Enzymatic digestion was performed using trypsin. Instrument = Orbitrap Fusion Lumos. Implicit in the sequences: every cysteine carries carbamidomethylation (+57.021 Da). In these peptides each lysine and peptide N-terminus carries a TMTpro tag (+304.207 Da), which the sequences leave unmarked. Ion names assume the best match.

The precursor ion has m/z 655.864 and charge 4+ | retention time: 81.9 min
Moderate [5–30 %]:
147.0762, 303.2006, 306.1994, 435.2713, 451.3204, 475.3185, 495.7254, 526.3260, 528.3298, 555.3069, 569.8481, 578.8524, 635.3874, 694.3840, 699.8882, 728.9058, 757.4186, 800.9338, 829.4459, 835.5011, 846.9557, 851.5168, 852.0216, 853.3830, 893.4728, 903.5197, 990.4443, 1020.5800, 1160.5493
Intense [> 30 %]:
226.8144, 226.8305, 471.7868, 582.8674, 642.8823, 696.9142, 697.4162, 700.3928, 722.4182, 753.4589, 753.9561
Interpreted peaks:
* 435.2713 = y3 +FIR
* 635.3874 = y5 +SI
* 722.4182 = y6 +S
* 835.5011 = y7 +L
* 1020.5800 = y9 +GQ
* 471.7868 = b6++
* 528.3298 = b7++ +I
* 578.8524 = b8++ +T
* 642.8823 = b9++ +Q
* 700.3928 = b10++ +N(deam)
* 728.9058 = b11++ +G
* 757.4186 = b12++ +G
* 800.9338 = b13++ +S
* 829.4459 = b14++ +G
* 893.4728 = b15++ +Q
* 569.8481 = b8-H2O++
Ranking:
1. RLPGVDITQN(deam)GGSGQLSSIFIR (98%)
Mods: deamidation on N10
Elemental formula: C108[13C]7H191N31[15N]2O36
Calculated monoisotopic mass: 2619.4305 Da
Matched intensity: 38%
Bonds covered: 13 of 21
Observed mass: 2619.427 Da
Stretches of unproven order: R1-D6, S18-I19, F20-R22